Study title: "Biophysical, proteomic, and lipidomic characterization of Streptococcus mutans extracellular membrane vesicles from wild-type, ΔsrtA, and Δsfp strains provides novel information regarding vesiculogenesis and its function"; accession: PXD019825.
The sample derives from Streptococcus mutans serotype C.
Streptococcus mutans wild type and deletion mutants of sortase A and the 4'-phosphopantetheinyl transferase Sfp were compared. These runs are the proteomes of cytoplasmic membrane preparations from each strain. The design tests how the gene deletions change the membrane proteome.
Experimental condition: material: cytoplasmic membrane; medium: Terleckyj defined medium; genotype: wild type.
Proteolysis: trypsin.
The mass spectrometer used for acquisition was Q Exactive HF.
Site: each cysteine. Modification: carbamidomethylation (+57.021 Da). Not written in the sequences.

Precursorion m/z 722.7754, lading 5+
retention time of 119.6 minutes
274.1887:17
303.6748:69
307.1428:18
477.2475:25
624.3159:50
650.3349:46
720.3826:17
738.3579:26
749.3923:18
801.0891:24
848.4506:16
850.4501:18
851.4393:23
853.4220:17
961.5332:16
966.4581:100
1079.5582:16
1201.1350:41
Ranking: {"HGVADIGVVGKDVLIEHPTGYLEMLDLNFGLCK": "probable, 90%"}
PTMs: only the fixed ones
Molecular formula: C162H257N41O48S2
Calculated monoisotopic mass: 3608.8371 Da
Matched intensity: 52%
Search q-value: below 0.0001
Species: Streptococcus mutans
Measured neutral mass: 3608.841 Da
Marked peaks: y2 307.1428, y4 477.2475, y5 624.3159, y6 738.3579, y7 851.4393, y8 966.4581, y9 1079.5582, b8 749.3923, b9 848.4506